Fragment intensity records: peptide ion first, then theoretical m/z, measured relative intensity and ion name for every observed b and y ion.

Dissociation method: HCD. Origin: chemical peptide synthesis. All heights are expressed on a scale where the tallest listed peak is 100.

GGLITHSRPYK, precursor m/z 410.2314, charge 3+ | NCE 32
1) 444.738 -> I=100 y7++
2) 394.214 -> I=85 y6++
3) 650.362 -> I=64 y5+
4) 501.280 -> I=51 y8++
5) 787.421 -> I=28 y6+
6) 888.469 -> I=18 y7+
7) 228.134 -> I=14 b3+
8) 115.050 -> I=9 b2+
9) 407.229 -> I=8 y3+
10) 557.822 -> I=8 y9++
11) 147.113 -> I=7 y1+
12) 563.330 -> I=6 y4+
13) 310.176 -> I=3 y2+
14) 325.685 -> I=3 y5++
15) 586.333 -> I=2 y10++
16) 1001.553 -> I=1 y8+
17) 341.218 -> I=1 b4+
18) 541.791 -> I=1 b10++

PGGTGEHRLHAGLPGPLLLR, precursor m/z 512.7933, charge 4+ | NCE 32
1) 585.792 -> I=100 b12++
2) 383.253 -> I=87 y7++
3) 765.498 -> I=65 y7+
4) 642.334 -> I=60 b13++
5) 668.445 -> I=58 y6+
6) 390.864 -> I=51 b12+++
7) 611.424 -> I=45 y5+
8) 306.216 -> I=44 y5++
9) 521.763 -> I=22 b10++
10) 514.371 -> I=22 y4+
11) 401.287 -> I=21 y3+
12) 719.371 -> I=20 b15++
13) 155.081 -> I=16 b2+
14) 428.558 -> I=13 b13+++
15) 557.281 -> I=12 b11++
16) 371.856 -> I=11 b11+++
17) 175.119 -> I=11 y1+
18) 348.177 -> I=10 b10+++
19) 288.203 -> I=6 y2+
20) 479.916 -> I=5 b15+++
21) 651.038 -> I=4 y19+++
22) 499.215 -> I=3 b6+
23) 792.375 -> I=3 b8+
24) 905.459 -> I=2 b9+
25) 453.233 -> I=2 b9++
26) 212.103 -> I=2 b3+
27) 935.604 -> I=2 y9+
28) 313.151 -> I=2 b4+
29) 334.726 -> I=2 y6++
30) 396.691 -> I=2 b8++

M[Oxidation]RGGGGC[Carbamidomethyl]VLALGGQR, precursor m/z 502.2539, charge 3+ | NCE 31
1) 417.220 -> I=100 y4+
2) 601.342 -> I=80 y6+
3) 530.305 -> I=77 y5+
4) 791.329 -> I=74 b8+
5) 175.119 -> I=57 y1+
6) 692.260 -> I=46 b7+
7) 714.426 -> I=39 y7+
8) 396.168 -> I=31 b8++
9) 452.710 -> I=19 b9++
10) 346.634 -> I=17 b7++
11) 975.450 -> I=13 b10+
12) 360.199 -> I=10 y3+
13) 488.229 -> I=9 b10++
14) 904.413 -> I=8 b9+
15) 532.230 -> I=6 b6+
16) 544.771 -> I=5 b11++
17) 265.656 -> I=4 y5++
18) 813.494 -> I=3 y8+
19) 1088.534 -> I=3 b11+

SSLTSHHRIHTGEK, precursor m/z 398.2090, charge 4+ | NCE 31
1) 651.837 -> I=100 y11++
2) 147.113 -> I=56 y1+
3) 601.313 -> I=56 y10++
4) 489.267 -> I=51 y8++
5) 434.894 -> I=40 y11+++
6) 557.797 -> I=32 y9++
7) 434.225 -> I=29 y4+
8) 472.588 -> I=25 y12+++
9) 175.071 -> I=25 b2+
10) 372.200 -> I=23 y9+++
11) 401.211 -> I=16 y10+++
12) 476.235 -> I=13 b5+
13) 333.177 -> I=12 y3+
14) 501.599 -> I=12 y13+++
15) 420.738 -> I=12 y7++
16) 977.528 -> I=11 y8+
17) 684.367 -> I=10 y6+
18) 389.203 -> I=5 b4+
19) 840.469 -> I=5 y7+
20) 286.145 -> I=5 y5++
21) 276.155 -> I=3 y2+
22) 453.731 -> I=3 b8++

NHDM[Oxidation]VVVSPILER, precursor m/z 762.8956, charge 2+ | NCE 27
1) 252.109 -> I=100 b2+
2) 912.551 -> I=84 y8+
3) 813.483 -> I=65 y7+
4) 1273.682 -> I=60 y11+
5) 714.414 -> I=58 y6+
6) 705.874 -> I=53 y12++
7) 1158.655 -> I=33 y10+
8) 811.377 -> I=32 b7+
9) 367.136 -> I=27 b3+
10) 1011.620 -> I=25 y9+
11) 627.382 -> I=24 y5+
12) 712.308 -> I=24 b6+
13) 613.240 -> I=23 b5+
14) 514.171 -> I=21 b4+
15) 175.119 -> I=16 y1+
16) 1108.546 -> I=9 b10+

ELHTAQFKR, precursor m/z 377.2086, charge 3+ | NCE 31
1) 450.282 -> I=100 y3+
2) 175.119 -> I=83 y1+
3) 303.214 -> I=60 y2+
4) 750.426 -> I=49 y6+
5) 578.341 -> I=45 y4+
6) 375.716 -> I=42 y6++
7) 649.378 -> I=42 y5+
8) 444.246 -> I=37 y7++
9) 325.193 -> I=25 y5++
10) 225.645 -> I=13 y3++
11) 380.193 -> I=13 b3+
12) 289.674 -> I=6 y4++
13) 481.241 -> I=4 b4+
14) 152.111 -> I=2 y2++
15) 243.134 -> I=2 b2+
16) 500.788 -> I=1 y8++
17) 478.253 -> I=1 b8++
18) 680.336 -> I=1 b6+

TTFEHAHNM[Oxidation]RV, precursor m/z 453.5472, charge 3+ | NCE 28
1) 578.769 -> I=100 y9++
2) 440.714 -> I=34 y7++
3) 629.293 -> I=34 y10++
4) 505.235 -> I=21 y8++
5) 203.103 -> I=19 b2+
6) 743.362 -> I=14 y6+
7) 672.325 -> I=14 y5+
8) 535.266 -> I=10 y4+
9) 372.185 -> I=4 y6++
10) 880.421 -> I=3 y7+
11) 336.666 -> I=2 y5++
12) 421.223 -> I=2 y3+
13) 621.278 -> I=2 b10++
14) 274.187 -> I=1 y2+
15) 350.171 -> I=1 b3+
16) 1009.463 -> I=1 y8+